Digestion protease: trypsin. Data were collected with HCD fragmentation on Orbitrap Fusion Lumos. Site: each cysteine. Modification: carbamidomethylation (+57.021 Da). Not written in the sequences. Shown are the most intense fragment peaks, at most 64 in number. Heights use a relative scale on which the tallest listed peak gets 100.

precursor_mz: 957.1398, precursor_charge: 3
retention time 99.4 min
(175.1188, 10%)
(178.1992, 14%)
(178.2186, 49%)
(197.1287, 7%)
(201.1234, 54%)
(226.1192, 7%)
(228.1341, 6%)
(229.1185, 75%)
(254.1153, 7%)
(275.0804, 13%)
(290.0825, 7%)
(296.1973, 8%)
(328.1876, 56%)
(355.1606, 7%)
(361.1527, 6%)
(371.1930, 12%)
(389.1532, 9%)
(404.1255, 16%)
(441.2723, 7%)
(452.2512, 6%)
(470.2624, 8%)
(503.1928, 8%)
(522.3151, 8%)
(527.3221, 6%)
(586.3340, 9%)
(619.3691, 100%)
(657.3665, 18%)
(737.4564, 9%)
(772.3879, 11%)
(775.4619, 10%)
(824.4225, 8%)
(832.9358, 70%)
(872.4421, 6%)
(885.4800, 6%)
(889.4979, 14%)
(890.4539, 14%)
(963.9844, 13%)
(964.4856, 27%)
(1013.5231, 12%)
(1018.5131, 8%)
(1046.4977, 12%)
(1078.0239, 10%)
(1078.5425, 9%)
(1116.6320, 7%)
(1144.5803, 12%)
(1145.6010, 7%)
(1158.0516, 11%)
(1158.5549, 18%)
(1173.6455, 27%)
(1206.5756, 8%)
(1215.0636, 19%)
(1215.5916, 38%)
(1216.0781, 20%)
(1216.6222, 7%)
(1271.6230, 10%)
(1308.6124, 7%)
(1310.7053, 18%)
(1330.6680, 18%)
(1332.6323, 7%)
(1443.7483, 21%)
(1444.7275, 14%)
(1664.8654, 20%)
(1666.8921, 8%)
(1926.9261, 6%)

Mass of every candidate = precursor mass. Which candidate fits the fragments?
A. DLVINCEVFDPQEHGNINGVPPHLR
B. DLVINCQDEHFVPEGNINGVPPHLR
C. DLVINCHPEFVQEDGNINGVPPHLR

Result: A, DLVINCEVFDPQEHGNINGVPPHLR. Matched b and y ion counts: 20 for A, 14 for B and 14 for C.

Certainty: 0.99
Peak annotations: 175.1188 y1 | 197.1287 int. VP | 201.1234 a2 | 226.1192 int. PQ | 228.1341 int. IN | 229.1185 b2 | 275.0804 int. NC | 290.0825 int. CE | 328.1876 b3 | 355.1606 int. PQE | 404.1255 int. NCE | 441.2723 b4 | 503.1928 int. NCEV | 522.3151 y4 | 619.3691 y5 | 775.4619 y7 | 824.4225 y15-17^2 | 832.9358 y15^2 | 889.4979 y8 | 890.4539 y16^2 | 963.9844 y17^2 | 964.4856 y17^2 13C | 1013.5231 y18^2 | 1078.0239 y19^2 | 1116.6320 y10 | 1158.0516 y20^2 | 1158.5549 y20^2 13C | 1173.6455 y11 | 1206.5756 y21-17^2 | 1215.0636 y21^2 | 1271.6230 y22^2 | 1310.7053 y12 | 1664.8654 y15